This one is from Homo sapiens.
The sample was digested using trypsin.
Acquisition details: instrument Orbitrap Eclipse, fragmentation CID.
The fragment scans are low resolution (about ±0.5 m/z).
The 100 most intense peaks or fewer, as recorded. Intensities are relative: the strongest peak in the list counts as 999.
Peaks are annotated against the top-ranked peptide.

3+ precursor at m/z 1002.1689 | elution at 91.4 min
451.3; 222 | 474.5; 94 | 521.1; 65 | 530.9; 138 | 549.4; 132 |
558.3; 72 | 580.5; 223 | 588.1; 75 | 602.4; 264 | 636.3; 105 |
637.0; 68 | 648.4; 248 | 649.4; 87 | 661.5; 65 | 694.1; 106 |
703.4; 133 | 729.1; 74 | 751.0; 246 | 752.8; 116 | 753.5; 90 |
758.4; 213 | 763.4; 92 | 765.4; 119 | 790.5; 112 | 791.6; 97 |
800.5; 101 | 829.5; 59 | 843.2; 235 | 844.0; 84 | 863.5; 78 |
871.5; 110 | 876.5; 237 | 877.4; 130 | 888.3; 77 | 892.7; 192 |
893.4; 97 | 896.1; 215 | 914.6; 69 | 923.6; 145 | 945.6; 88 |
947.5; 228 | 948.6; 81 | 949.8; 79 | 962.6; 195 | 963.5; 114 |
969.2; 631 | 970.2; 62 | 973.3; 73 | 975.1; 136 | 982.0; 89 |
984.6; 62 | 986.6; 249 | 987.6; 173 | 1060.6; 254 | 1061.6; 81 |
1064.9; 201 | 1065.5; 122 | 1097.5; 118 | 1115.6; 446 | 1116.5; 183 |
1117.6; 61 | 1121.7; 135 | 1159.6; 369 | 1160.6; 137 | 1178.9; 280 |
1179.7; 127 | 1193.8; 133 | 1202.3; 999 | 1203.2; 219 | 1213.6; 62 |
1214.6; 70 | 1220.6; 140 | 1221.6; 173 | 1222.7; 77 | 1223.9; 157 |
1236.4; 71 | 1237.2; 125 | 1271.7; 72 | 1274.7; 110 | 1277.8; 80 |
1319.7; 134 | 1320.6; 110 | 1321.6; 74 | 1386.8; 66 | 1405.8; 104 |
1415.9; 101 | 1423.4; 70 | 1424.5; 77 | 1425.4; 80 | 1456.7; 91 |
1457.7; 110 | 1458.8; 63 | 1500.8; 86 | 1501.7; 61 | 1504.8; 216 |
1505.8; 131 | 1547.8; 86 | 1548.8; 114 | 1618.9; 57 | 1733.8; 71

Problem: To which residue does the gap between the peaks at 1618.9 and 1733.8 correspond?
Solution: The match is aspartate (D): gap 114.9, residue mass 115.0.

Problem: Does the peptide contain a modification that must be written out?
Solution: Yes, the peptide has a TMTpro tag on the N-terminus, trioxidation on C20 and a TMTpro tag on K21.

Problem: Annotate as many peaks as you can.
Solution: 1202.3 b19^2, 1115.6 y6, 1159.6 b8, 602.4 y2, 1060.6 b7, 986.6 y5, 648.4 a3, 751.0 y10^2, 876.5 b5, 947.5 b6, 451.3 y1, 1504.8 b11, 896.1 b14^2, 758.4 y3, 1064.9 y16^2, 1116.5 y6 iso1, 987.6 y5 iso1, 923.6 y13^2, 1160.6 b8 iso1, 703.4 b10^2, 1505.8 b11 iso1, 877.4 b5 iso1, 1097.5 y6-18, 752.8 b11^2, 1274.7 b9, 871.5 y4, 1405.8 b10, 800.5 y11^2, 945.6 b15^2, 1500.8 y10, 948.6 b6 iso1, 1061.6 b7 iso1, 1277.8 b20^2, 558.3 y6^2, 1271.7 y8, 1733.8 b13, 1214.6 y7, 914.6 y13-18^2, 1386.8 y9, 1501.7 y10 iso1, 1618.9 b12

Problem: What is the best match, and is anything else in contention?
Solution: [+304.2071]-DQQEAALVDMVNDGVEDLRC[+47.9847]K[+304.2071]
Estimated probability: 90%
Other possibilities: -

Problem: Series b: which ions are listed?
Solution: b5, b6, b7, b8, b9, b10, b11, b12, b13, b14, b15, b19 and b20.

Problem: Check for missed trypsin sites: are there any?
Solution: Missed sites: 1, after R19.

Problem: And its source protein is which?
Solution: Glutathione S-transferase P (GSTP1, P09211), residues 83 to 103.